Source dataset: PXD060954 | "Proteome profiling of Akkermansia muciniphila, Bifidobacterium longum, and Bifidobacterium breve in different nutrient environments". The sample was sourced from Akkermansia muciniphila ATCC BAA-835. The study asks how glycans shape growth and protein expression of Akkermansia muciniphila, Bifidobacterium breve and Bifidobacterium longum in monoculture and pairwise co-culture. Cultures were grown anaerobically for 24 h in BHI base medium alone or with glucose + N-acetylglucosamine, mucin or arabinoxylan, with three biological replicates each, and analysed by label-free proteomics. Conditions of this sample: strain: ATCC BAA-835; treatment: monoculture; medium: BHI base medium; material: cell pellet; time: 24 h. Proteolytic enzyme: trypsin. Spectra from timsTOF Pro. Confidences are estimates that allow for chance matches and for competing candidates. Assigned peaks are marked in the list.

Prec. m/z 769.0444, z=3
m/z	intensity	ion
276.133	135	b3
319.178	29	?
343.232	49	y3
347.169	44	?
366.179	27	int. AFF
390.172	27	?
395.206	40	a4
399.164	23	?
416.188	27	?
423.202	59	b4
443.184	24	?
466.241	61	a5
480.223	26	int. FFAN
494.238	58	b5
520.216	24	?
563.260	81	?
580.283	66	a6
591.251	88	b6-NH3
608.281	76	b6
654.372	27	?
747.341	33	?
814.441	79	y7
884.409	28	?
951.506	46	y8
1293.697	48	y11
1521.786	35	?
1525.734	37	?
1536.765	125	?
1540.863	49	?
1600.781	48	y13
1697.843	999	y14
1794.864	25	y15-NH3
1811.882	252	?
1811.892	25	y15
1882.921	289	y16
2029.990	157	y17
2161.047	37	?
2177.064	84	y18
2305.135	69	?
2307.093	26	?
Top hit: GAFFANPC[+57.0215]FTQIHPTC[+57.0215]IPVK
Confidence: 0.99
Formula: C106H157N27O27S2 | Precursor error: -3.0 ppm | Share of listed intensity explained: 71% | From protein: succinate dehydrogenase (Amuc_0985, B2UQS9) | Residues: 262-281 | Species: Akkermansia muciniphila | Precursor neutral mass: 2304.111 Da | Residues the ladder does not order: G1-A2, C8-F9, T10-I12, P14-I17, P18-K20